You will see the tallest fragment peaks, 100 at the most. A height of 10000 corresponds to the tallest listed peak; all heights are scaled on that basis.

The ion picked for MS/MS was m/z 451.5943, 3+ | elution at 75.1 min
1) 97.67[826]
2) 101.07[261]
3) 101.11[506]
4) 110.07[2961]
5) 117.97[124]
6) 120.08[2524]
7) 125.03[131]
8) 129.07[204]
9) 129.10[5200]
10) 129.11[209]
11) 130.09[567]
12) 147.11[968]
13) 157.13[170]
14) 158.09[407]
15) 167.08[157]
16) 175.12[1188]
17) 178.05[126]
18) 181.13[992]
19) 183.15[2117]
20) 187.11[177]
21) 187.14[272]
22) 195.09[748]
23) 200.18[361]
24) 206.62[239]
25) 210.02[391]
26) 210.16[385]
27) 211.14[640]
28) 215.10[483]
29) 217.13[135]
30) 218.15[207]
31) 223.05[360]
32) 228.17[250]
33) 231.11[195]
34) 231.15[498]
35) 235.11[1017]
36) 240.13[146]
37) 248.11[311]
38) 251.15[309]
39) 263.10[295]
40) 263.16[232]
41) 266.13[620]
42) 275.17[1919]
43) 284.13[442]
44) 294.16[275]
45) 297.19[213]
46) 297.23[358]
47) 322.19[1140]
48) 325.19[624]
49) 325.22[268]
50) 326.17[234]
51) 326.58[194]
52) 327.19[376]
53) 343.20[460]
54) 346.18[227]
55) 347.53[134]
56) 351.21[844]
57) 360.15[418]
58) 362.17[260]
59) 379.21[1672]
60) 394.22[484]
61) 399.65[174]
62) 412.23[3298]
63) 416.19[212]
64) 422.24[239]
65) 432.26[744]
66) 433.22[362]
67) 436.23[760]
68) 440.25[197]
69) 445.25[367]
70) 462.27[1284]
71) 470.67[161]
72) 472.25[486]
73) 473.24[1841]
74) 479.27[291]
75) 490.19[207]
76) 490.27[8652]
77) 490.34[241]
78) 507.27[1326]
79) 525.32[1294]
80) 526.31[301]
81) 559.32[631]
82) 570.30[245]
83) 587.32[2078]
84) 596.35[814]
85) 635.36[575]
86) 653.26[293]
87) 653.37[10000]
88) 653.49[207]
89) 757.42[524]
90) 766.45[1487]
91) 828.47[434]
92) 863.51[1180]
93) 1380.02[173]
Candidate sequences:
1. KVDFPIGALHGAK: 99%
Mods: none | Chemical formula: C63H101N17O16 | Calculated mass: 1351.7612 Da | Precursor error: -0.1 ppm | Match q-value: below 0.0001 | Protein: Uncharacterized protein (LtaPh_3427800, A0A640KTJ7) | Residues: 101-113 | Neutral mass: 1351.761 Da | Order not fixed by the main ion series: K1-V2
Assigned peaks:
653.37  y7
490.27  b4
129.10  y1-H2O
412.23  y4
110.07  immonium H
120.08  immonium F
587.32  b5
275.17  y3
473.24  b4-NH3
379.21  int. GALH
766.45  y8
525.32  y5
462.27  b9-H2O(2+)
863.51  y9
322.19  int. ALH
235.11  int. DF-CO
147.11  y1
596.35  y6
195.09  int. HG
432.26  y9(2+)
211.14  b2-NH3
559.32  a5
325.19  b3-H2O
266.13  int. HGA
130.09  y1-NH3
757.42  b7
101.11  a1
472.25  b4-H2O
394.22  y4-H2O
215.10  int. VD
343.20  b3
828.47  b8
360.15  int. DFP
210.16  b2-H2O
327.19  y7(2+)
200.18  a2
251.15  int. LH
263.10  int. DF
294.16  b5(2+)
101.07  int. GA-CO
362.17  int. VDF
228.17  b2
570.30  b5-NH3
206.62  y4(2+)
326.17  b3-NH3
263.16  y5(2+)
218.15  y2
129.07  int. GA
187.11  int. VD-CO

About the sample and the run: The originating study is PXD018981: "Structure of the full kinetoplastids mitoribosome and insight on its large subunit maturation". The study's record names Leishmania tarentolae and Trypanosoma cruzi cruzi. Proteolysis: trypsin. Acquisition details: instrument Q Exactive, fragmentation HCD.